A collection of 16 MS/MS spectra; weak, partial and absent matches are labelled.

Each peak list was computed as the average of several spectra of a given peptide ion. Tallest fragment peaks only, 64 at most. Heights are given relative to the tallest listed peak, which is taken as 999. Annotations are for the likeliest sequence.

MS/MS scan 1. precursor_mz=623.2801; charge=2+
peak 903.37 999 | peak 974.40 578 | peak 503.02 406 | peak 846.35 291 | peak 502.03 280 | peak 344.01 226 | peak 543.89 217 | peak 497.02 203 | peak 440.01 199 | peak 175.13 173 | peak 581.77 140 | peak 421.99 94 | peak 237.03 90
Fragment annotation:
m/z 497.02: b6-NH3
m/z 846.35: y7
m/z 903.37: y8
m/z 974.40: y9
Peptide call: AEAAGNDNC[Carbamidomethyl]PVK
Posterior probability: 90%
Alternatives: nothing close
Calculated monoisotopic mass: 1244.5456 Da; Backbone bonds with an ion: 3 of 11

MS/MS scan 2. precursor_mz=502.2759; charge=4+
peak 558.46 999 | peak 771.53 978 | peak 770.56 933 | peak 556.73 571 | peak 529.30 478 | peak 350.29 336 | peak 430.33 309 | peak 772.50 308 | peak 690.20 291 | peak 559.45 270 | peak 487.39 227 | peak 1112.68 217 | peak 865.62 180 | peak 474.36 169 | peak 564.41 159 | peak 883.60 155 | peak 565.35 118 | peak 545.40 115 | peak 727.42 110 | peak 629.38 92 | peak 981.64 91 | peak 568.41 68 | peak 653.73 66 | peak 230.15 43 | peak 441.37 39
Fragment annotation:
m/z 487.39: y4
m/z 529.30: b4
m/z 558.46: y5
m/z 559.45: y5 M+1
m/z 690.20: y13(2+)
m/z 727.42: b6
m/z 865.62: y8
Peptide call: DYIHVVDLADGHIAALRK
Posterior probability: 90%
Alternatives: nothing close
Calculated monoisotopic mass: 2005.0745 Da; Backbone bonds with an ion: 6 of 17

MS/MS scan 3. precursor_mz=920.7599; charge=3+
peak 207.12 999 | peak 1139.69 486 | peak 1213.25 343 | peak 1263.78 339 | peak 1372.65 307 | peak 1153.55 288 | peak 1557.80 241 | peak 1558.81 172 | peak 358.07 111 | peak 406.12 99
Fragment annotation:
m/z 207.12: a2
m/z 1139.69: y18(2+)
m/z 1153.55: y9
m/z 1213.25: y19(2+)
m/z 1263.78: y20(2+)
m/z 1557.80: y12
m/z 1558.81: y12 M+1
Peptide call: AYTFDTVEEFWSMYDQIFRPSK
Posterior probability: 60%
Alternatives: other [40%]

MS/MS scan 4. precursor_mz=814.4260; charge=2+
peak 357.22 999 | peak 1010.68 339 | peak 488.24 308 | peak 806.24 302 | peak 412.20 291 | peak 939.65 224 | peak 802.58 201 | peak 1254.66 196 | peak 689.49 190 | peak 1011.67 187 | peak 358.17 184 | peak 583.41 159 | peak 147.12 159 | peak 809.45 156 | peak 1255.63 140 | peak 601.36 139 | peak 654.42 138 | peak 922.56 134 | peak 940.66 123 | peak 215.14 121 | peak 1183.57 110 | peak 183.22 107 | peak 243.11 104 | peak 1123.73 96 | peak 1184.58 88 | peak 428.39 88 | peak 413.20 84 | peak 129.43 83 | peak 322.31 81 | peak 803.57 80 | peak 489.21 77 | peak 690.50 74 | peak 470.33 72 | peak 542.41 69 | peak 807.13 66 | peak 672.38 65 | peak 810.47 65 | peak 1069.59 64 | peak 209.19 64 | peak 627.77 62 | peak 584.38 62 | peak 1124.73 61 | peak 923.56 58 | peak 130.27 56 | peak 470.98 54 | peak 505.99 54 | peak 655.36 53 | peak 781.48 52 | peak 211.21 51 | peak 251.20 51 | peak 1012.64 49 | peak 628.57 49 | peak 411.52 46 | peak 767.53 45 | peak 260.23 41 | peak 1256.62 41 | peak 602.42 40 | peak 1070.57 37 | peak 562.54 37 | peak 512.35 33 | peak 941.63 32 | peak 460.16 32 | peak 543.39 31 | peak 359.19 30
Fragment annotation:
m/z 147.12: y1
m/z 243.11: y2-NH3 or b2-NH3
m/z 357.22: y3
m/z 358.17: y3 M+1
m/z 428.39: y4
m/z 488.24: b4-NH3
m/z 489.21: b4-NH3 M+1
m/z 505.99: y9(2+)
m/z 542.41: y5
m/z 543.39: y5 M+1
m/z 562.54: y10(2+)
m/z 601.36: b5-NH3
m/z 602.42: b5-NH3 M+1
m/z 689.49: y6 or b6
m/z 802.58: y7
m/z 803.57: y7 M+1
m/z 809.45: b7-NH3
m/z 810.47: b7-NH3 M+1
m/z 922.56: b8-NH3 or y8-NH3
m/z 939.65: y8 or b8
m/z 1010.68: y9
m/z 1011.67: y9 M+1
m/z 1069.59: b9-NH3
m/z 1070.57: b9-NH3 M+1
m/z 1123.73: y10
m/z 1124.73: y10 M+1
m/z 1183.57: b10-NH3
m/z 1184.58: b10-NH3 M+1
m/z 1254.66: y11 or b11-NH3
Peptide call: C[Carbamidomethyl]VNMIAHLFNAPIK
Posterior probability: 99%
Alternatives: nothing close
Calculated monoisotopic mass: 1626.8374 Da; Backbone bonds with an ion: 7 of 13

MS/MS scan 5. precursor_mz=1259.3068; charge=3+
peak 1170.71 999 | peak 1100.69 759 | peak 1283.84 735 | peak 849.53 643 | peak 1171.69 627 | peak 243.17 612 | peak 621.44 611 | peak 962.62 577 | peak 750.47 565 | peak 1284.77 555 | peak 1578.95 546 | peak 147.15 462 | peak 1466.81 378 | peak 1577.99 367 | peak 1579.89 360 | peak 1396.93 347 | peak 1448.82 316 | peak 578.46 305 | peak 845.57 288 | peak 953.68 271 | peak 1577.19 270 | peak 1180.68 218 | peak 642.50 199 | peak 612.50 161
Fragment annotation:
m/z 147.15: y1
m/z 243.17: b2
m/z 578.46: a5
m/z 621.44: y5
m/z 642.50: y11(2+)
m/z 750.47: y6
m/z 845.57: b7-H2O
m/z 849.53: y7
m/z 953.68: b17(2+)
m/z 962.62: y8
m/z 1170.71: y10
m/z 1171.69: y10 M+1
m/z 1283.84: y11
m/z 1284.77: y11 M+1
m/z 1396.93: y12
m/z 1577.19: y28-H2O(2+) or y28-NH3(2+)
Peptide call: ELLLHQESDNSAQLSQIDTEQLLAHLVETEMIK
Posterior probability: 90%
Alternatives: nothing close
Calculated monoisotopic mass: 3774.8986 Da; Backbone bonds with an ion: 10 of 32

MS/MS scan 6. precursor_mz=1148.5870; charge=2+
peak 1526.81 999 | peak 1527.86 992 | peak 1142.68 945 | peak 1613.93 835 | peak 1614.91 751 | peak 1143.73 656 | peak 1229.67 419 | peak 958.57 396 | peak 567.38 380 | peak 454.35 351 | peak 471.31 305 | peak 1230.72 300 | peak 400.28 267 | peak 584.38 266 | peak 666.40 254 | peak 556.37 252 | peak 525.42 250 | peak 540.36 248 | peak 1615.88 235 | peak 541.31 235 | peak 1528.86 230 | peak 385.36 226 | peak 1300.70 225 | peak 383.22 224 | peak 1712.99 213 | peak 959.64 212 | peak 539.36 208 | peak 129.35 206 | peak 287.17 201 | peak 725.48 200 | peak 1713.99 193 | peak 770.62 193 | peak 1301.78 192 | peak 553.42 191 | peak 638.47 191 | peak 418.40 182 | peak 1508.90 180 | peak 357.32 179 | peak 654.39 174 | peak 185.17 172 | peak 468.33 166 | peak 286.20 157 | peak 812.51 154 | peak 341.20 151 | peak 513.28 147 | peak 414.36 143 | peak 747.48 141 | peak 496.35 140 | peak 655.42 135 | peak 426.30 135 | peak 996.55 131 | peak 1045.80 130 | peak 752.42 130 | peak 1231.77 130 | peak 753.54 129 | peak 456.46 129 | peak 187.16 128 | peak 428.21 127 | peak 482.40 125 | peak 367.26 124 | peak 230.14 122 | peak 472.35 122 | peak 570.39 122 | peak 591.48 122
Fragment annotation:
m/z 185.17: b2
m/z 400.28: y4-H2O
m/z 414.36: b4
m/z 418.40: y4
m/z 454.35: b5-NH3
m/z 471.31: b5
m/z 472.35: b5 M+1
m/z 556.37: a6
m/z 567.38: b6-NH3
m/z 584.38: b6
m/z 666.40: b7-NH3
m/z 747.48: y7
m/z 752.42: b8-H2O
m/z 770.62: b8
m/z 958.57: y9
m/z 959.64: y9 M+1
m/z 996.55: b10
m/z 1142.68: y11
m/z 1143.73: y11 M+1
m/z 1229.67: y12
m/z 1230.72: y12 M+1
m/z 1300.70: y13
m/z 1301.78: y13 M+1
m/z 1508.90: y15-H2O
m/z 1526.81: y15
m/z 1527.86: y15 M+1
m/z 1613.93: y16
m/z 1614.91: y16 M+1
m/z 1712.99: y17
m/z 1713.99: y17 M+1
Peptide call: ALNDGLVSPEASPSPNSEISALK
Posterior probability: 99%
Alternatives: nothing close
Calculated monoisotopic mass: 2295.1594 Da; Backbone bonds with an ion: 12 of 22

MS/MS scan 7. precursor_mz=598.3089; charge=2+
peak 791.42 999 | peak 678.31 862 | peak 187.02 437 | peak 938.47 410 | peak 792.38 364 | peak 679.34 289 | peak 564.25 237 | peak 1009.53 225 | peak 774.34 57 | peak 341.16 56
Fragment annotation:
m/z 187.02: b2
m/z 564.25: y4
m/z 678.31: y5
m/z 679.34: y5 M+1
m/z 774.34: y6-NH3
m/z 791.42: y6
m/z 792.38: y6 M+1
m/z 938.47: y7
m/z 1009.53: y8
Peptide call: ADAFLNIFER
Posterior probability: 99%
Alternatives: nothing close
Calculated monoisotopic mass: 1194.6033 Da; Backbone bonds with an ion: 5 of 9

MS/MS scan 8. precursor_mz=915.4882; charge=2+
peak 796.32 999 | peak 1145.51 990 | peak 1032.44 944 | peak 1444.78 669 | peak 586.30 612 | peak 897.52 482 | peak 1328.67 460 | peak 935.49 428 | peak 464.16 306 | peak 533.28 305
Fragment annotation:
m/z 586.30: y6
m/z 796.32: b7
m/z 935.49: y9
m/z 1032.44: b9
m/z 1145.51: b10
m/z 1444.78: b13
Peptide call: ALC[Carbamidomethyl]AEHNVHLVTVPAAK
Posterior probability: 90%
Alternatives: nothing close
Calculated monoisotopic mass: 1828.9618 Da; Backbone bonds with an ion: 6 of 16

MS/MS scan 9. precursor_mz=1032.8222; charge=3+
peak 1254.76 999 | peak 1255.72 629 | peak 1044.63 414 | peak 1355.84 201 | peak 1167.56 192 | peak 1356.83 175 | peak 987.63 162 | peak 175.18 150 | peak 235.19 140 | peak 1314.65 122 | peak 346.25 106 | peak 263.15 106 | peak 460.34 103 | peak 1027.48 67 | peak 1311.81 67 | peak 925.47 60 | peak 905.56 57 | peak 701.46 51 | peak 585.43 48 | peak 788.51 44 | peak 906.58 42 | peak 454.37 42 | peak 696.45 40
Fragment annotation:
m/z 175.18: y1
m/z 235.19: a2
m/z 263.15: b2
m/z 454.37: b8-H2O(2+)
m/z 460.34: y4
m/z 701.46: b6
m/z 788.51: b7
m/z 925.47: b8
m/z 987.63: y8
m/z 1044.63: y9
m/z 1167.56: b10
m/z 1254.76: y11
m/z 1255.72: y11 M+1
m/z 1314.65: b11
m/z 1355.84: y12
m/z 1356.83: y12 M+1
Peptide call: DFGAYM[Oxidation]SHELFDAQLTPLGWNQVDGLR
Posterior probability: 90%
Alternatives: nothing close
Calculated monoisotopic mass: 3095.4447 Da; Backbone bonds with an ion: 12 of 26

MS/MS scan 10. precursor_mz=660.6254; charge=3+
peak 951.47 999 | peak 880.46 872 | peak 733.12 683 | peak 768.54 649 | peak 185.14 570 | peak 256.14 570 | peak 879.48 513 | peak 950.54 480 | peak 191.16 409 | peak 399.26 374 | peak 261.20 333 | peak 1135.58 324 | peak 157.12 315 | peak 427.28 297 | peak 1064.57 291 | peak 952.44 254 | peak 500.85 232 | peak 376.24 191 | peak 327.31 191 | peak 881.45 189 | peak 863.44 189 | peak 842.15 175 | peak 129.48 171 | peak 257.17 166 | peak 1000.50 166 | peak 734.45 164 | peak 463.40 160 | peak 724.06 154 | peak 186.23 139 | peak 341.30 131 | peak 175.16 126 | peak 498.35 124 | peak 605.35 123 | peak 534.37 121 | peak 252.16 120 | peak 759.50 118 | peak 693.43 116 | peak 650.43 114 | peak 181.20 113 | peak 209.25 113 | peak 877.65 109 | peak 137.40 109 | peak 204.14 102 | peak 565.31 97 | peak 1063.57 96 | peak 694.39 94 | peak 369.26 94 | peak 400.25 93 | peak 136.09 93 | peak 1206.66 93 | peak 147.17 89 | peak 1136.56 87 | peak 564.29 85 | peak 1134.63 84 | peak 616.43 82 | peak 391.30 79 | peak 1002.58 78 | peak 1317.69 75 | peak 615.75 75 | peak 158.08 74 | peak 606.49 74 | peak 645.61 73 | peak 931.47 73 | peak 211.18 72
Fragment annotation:
m/z 147.17: y1
m/z 204.14: y2
m/z 209.25: b2-H2O
m/z 261.20: y3
m/z 376.24: y4
m/z 427.28: b4-H2O
m/z 463.40: y5
m/z 498.35: b5-H2O
m/z 500.85: y10(2+)
m/z 534.37: y6
m/z 565.31: y11(2+)
m/z 605.35: y7
m/z 615.75: y12(2+)
m/z 650.43: y13-H2O(2+)
m/z 724.06: b13(2+) or y14-H2O(2+)
m/z 733.12: y14(2+)
m/z 734.45: y8
m/z 759.50: b14(2+) or y15-H2O(2+)
m/z 768.54: y15(2+)
m/z 842.15: y16(2+)
m/z 863.44: y9
m/z 877.65: y17(2+)
m/z 1000.50: y10
m/z 1317.69: y13
Peptide call: EPAFAFSTEHEEAASN[Deamidated]GGK
Posterior probability: 99%
Alternatives: nothing close
Calculated monoisotopic mass: 1978.8545 Da; Backbone bonds with an ion: 17 of 18

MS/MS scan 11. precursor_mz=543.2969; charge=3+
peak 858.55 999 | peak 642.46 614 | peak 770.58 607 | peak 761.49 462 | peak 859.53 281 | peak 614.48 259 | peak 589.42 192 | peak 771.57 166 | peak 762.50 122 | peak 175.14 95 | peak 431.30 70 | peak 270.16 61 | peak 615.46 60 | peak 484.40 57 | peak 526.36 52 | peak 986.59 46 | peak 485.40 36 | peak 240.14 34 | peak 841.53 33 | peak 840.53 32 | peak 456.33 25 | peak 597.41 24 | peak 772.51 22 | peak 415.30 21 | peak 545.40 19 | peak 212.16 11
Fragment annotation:
m/z 175.14: y1
m/z 526.36: b5-NH3
m/z 589.42: y5
m/z 614.48: a6
m/z 642.46: b6
m/z 761.49: y7
m/z 762.50: y7 M+1
m/z 770.58: b7
m/z 771.57: b7 M+1
m/z 840.53: y8-H2O
m/z 841.53: y8-NH3
m/z 858.55: y8
m/z 859.53: y8 M+1
m/z 986.59: y9
Peptide call: ARSDLVKPGDDVLSR
Posterior probability: 90%
Alternatives: nothing close
Calculated monoisotopic mass: 1626.8689 Da; Backbone bonds with an ion: 5 of 14

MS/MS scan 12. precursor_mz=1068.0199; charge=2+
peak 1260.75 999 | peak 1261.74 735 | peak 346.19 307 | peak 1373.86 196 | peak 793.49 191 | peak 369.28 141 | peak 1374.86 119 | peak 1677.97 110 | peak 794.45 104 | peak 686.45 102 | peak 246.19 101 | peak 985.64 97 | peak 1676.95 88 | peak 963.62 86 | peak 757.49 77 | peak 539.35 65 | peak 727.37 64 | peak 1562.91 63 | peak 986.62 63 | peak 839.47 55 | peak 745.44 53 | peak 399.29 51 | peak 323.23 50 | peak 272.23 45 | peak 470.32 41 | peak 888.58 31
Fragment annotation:
m/z 346.19: b3
m/z 745.44: b7-NH3
m/z 793.49: y7
m/z 794.45: y7 M+1
m/z 963.62: y9
m/z 1260.75: y12
m/z 1261.74: y12 M+1
m/z 1373.86: y13
m/z 1374.86: y13 M+1
m/z 1676.95: y16
m/z 1677.97: y16 M+1
Peptide call: ANC[Carbamidomethyl]IDSTLPAEAVFAAEVEK
Posterior probability: 90%
Alternatives: nothing close
Calculated monoisotopic mass: 2134.0252 Da; Backbone bonds with an ion: 6 of 19

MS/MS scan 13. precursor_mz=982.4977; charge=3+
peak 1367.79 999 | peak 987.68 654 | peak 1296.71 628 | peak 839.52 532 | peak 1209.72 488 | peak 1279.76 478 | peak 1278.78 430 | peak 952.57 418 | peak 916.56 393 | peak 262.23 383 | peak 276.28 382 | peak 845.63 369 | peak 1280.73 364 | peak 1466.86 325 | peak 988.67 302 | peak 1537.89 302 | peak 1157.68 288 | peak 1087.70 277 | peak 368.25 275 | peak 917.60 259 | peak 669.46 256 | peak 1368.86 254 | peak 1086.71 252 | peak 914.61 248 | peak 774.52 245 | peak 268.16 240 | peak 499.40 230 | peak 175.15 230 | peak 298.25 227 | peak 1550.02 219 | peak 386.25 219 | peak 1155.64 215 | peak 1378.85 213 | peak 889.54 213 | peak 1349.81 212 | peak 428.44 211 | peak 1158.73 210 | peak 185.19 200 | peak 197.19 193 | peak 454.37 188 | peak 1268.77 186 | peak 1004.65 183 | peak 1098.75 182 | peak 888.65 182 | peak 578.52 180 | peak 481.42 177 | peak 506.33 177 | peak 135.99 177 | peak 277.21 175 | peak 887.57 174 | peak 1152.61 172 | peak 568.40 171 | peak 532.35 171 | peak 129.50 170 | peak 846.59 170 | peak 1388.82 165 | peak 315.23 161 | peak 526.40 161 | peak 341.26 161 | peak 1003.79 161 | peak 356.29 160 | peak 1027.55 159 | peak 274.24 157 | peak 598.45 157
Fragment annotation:
m/z 175.15: y1
m/z 274.24: y2
m/z 386.25: y3-NH3 or a4
m/z 526.40: b5-NH3
m/z 532.35: y4
m/z 578.52: b13(2+)
m/z 774.52: y6
m/z 839.52: y16(2+) or b9-H2O
m/z 845.63: y7
m/z 846.59: y7 M+1
m/z 914.61: b10
m/z 916.56: y8
m/z 917.60: y8 M+1
m/z 987.68: y9
m/z 988.67: y9 M+1
m/z 1027.55: b11
m/z 1086.71: y10
m/z 1098.75: b12
m/z 1152.61: y24(2+)
m/z 1155.64: b13
m/z 1157.68: y11
m/z 1158.73: y11 M+1
m/z 1268.77: b14
m/z 1388.82: y13
Peptide call: ARADEVSAGGIAGLFAAC[Carbamidomethyl]AAVAAALEEEVR
Posterior probability: 99%
Alternatives: nothing close
Calculated monoisotopic mass: 2944.4713 Da; Backbone bonds with an ion: 16 of 29

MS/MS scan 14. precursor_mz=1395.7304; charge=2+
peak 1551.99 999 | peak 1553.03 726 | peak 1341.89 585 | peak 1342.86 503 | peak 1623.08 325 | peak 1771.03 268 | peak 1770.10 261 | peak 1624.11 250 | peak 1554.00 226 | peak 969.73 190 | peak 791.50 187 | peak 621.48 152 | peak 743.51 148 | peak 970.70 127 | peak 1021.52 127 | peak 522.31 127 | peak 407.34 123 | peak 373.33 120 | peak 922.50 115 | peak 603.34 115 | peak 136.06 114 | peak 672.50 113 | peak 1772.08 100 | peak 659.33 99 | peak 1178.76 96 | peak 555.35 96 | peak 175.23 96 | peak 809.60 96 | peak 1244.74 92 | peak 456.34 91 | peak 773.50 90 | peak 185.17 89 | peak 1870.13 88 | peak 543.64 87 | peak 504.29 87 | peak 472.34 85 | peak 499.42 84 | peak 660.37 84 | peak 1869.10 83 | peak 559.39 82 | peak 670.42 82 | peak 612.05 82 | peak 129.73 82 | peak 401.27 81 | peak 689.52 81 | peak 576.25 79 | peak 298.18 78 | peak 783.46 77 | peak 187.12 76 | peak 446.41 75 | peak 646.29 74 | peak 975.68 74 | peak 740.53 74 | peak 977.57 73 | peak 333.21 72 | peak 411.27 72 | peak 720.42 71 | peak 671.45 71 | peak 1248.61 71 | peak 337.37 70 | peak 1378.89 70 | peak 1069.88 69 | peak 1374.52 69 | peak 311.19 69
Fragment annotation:
m/z 136.06: imm Y
m/z 175.23: y1
m/z 187.12: b2
m/z 333.21: y3
m/z 407.34: b4
m/z 446.41: y4
m/z 504.29: b5-H2O
m/z 522.31: b5
m/z 559.39: y5
m/z 603.34: b6-H2O
m/z 621.48: b6
m/z 672.50: y6
m/z 743.51: y7
m/z 773.50: b8-H2O
m/z 791.50: b8
m/z 922.50: b9
m/z 969.73: y9
m/z 970.70: y9 M+1
m/z 1021.52: b10
m/z 1244.74: y11
m/z 1341.89: y12
m/z 1342.86: y12 M+1
m/z 1551.99: y14
m/z 1553.03: y14 M+1
m/z 1623.08: y15
m/z 1624.11: y15 M+1
m/z 1770.10: y16
m/z 1771.03: y16 M+1
m/z 1869.10: y17
m/z 1870.13: y17 M+1
Peptide call: DAYGDVLGMVFAPIPFQPEALLLASR
Posterior probability: 99%
Alternatives: nothing close
Calculated monoisotopic mass: 2789.4462 Da; Backbone bonds with an ion: 18 of 25

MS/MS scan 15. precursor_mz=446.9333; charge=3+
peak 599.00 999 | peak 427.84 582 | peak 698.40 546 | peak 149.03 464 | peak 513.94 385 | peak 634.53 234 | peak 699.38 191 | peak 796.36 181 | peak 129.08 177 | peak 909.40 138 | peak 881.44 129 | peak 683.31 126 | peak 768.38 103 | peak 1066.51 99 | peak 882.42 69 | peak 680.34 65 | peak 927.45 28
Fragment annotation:
m/z 129.08: b3(2+) or y3-NH3(3+)
m/z 427.84: y7(2+)
m/z 513.94: y9(2+)
m/z 599.00: y11(2+)
m/z 634.53: y12(2+)
m/z 680.34: y6-H2O
m/z 698.40: y6
m/z 699.38: y6 M+1
m/z 1066.51: y10-NH3
Peptide call: AAIGGDRPSLLLR
Posterior probability: 90%
Alternatives: nothing close
Calculated monoisotopic mass: 1337.7779 Da; Backbone bonds with an ion: 5 of 12

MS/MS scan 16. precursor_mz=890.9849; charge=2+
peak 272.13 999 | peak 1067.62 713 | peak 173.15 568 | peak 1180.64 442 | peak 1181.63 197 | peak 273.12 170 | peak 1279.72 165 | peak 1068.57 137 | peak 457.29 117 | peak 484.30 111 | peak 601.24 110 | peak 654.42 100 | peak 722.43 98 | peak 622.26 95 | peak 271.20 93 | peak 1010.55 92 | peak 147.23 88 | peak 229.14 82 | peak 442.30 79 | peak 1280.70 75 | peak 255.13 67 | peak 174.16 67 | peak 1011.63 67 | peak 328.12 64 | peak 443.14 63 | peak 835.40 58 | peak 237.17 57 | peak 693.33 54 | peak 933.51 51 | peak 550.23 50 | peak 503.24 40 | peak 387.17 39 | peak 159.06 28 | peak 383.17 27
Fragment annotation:
m/z 147.23: y1
m/z 484.30: b5-H2O
m/z 601.24: b6
m/z 654.42: y6
m/z 1010.55: y9
m/z 1011.63: y9 M+1
m/z 1067.62: y10
m/z 1068.57: y10 M+1
m/z 1180.64: y11
m/z 1279.72: y12
m/z 1280.70: y12 M+1
Peptide call: AMADLVLGNLEAHVLSK
Posterior probability: 90%
Alternatives: nothing close
Calculated monoisotopic mass: 1779.9553 Da; Backbone bonds with an ion: 6 of 16

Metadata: organism=Zea mays. Ion dissociation was performed by HCD. Fragment masses are of low resolution, good to about 0.5 m/z.